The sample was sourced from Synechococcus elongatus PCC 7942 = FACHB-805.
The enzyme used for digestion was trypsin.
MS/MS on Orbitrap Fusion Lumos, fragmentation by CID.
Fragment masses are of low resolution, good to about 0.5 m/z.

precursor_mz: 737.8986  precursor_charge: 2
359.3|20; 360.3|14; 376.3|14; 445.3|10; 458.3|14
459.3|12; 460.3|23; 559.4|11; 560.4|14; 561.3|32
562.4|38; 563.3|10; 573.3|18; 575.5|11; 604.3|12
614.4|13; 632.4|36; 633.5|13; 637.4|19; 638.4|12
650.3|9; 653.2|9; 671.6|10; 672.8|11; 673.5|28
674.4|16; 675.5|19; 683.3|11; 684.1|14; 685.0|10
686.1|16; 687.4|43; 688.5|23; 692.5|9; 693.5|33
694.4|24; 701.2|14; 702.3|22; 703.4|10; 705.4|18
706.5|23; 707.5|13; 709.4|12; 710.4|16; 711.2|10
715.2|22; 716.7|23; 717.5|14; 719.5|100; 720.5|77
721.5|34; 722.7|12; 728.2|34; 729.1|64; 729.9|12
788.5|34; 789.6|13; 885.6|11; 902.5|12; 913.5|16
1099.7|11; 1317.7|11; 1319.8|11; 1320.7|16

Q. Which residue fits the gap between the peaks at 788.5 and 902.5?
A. The gap amounts to 114.0; the matching residue is asparagine (N) at residue mass 114.0.

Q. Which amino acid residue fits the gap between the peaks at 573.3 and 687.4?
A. The observed gap, 114.1, agrees with the residue mass of asparagine (N), 114.0.

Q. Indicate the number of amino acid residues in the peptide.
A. 9 amino acid residues.

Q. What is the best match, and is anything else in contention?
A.
* (+229.16)-SQQNPEGEK(+229.16) - almost certain, 99%

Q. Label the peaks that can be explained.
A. 359.3 -> y1-NH3+ | 376.3 -> y1+ | 445.3 -> b2+ | 562.4 -> y3+ | 563.3 -> y3+ M+1 | 573.3 -> b3+ | 687.4 -> b4+ | 688.5 -> b4+ M+1 | 729.1 -> prec-H2O++ | 788.5 -> y5+ | 789.6 -> y5+ M+1 | 902.5 -> y6+ | 913.5 -> b6+ | 1099.7 -> b8+

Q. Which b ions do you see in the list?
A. b2, b3, b4, b6 and b8.

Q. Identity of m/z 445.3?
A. For m/z 445.3, the assignment is b2+: the first 2 residues (SQ), charge 1+.

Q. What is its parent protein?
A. TPR repeat (Synpcc7942_1107, Q31P82), residues 207 to 215.